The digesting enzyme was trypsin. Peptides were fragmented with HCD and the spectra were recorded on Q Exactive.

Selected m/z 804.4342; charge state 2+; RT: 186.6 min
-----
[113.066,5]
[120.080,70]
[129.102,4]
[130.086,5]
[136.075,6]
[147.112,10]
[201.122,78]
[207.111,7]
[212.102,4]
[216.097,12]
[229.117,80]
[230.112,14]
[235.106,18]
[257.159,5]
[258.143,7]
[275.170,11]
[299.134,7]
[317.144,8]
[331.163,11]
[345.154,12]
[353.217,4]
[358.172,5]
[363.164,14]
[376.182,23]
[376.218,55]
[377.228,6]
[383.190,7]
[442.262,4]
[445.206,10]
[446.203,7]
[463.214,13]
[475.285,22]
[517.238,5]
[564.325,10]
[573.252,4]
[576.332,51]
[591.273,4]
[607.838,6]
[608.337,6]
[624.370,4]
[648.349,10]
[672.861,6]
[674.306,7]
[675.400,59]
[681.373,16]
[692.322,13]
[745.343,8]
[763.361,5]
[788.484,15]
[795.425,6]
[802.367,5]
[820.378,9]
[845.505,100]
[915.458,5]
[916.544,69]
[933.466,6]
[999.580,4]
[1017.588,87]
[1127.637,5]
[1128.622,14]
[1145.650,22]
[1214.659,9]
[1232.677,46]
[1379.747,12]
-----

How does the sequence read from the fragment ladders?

Converting the precursor at m/z 804.4342 (2+) to neutral mass gives 1606.854 Da.

y ions in order from the C-terminus, measured from water plus a proton (19.018):
y1 147.112: +128.094 = K
y2 275.170: +128.058 = Q
y3 376.218: +101.048 = T
y4 475.285: +99.067 = V
y5 576.332: +101.047 = T
y6 675.400: +99.068 = V
y7 788.484: +113.084 = L/I
y8 845.505: +57.021 = G
y9 916.544: +71.039 = A
y10 1017.588: +101.044 = T
y11 1145.650: +128.062 = Q
y12 1232.677: +87.027 = S
y13 1379.747: +147.070 = F
Step from the final y ion to the whole peptide (MH+): 228.11 = a gap that may be D + L/I, or E + V (this step gives no order)

Start at 1.007 (a proton) and follow the b series from the N-terminus:
b2 229.117: +228.110 = a gap that may be D + L/I, or E + V, or M + P (this step gives no order)
b3 376.182: +147.065 = F
b4 463.214: +87.032 = S
b5 591.273: +128.059 = Q
b6 692.322: +101.049 = T
b7 763.361: +71.039 = A
b8 820.378: +57.017 = G
b9 933.466: +113.088 = L/I

What the steps support is [228.110 Da]FSQTAGLVTVTQK; they leave the rest open. L is written for L/I.

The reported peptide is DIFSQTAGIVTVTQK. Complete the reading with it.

228.110: DI, 228.111 by calculation
Calculated mass 1606.857 Da; observed 1606.854 Da.

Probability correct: 0.99
Peak assignments:
147.112,y1
275.170,y2
376.218,y3
475.285,y4
576.332,y5
675.400,y6
788.484,y7
845.505,y8
916.544,y9
1017.588,y10
1145.650,y11
1232.677,y12
1379.747,y13
229.117,b2
376.182,b3
463.214,b4
591.273,b5
692.322,b6
763.361,b7
820.378,b8
933.466,b9
129.102,y1-H2O
130.086,y1-NH3
257.159,y2-H2O
258.143,y2-NH3
999.580,y10-H2O
1127.637,y11-H2O
1128.622,y11-NH3
564.325,y11-H2O^2
607.838,y12-H2O^2
681.373,y13-H2O^2
358.172,b3-H2O
445.206,b4-H2O
674.306,b6-H2O
745.343,b7-H2O
802.367,b8-H2O
915.458,b9-H2O
201.122,a2
795.425,p-H2O^2
207.111,internal FS-CO
212.102,internal QT-H2O
216.097,internal SQ
230.112,internal QT
235.106,internal FS
299.134,internal SQT-H2O
317.144,internal SQT
345.154,internal FSQ-H2O
363.164,internal FSQ
120.080,immonium F
608.337,y12-H2O^2+i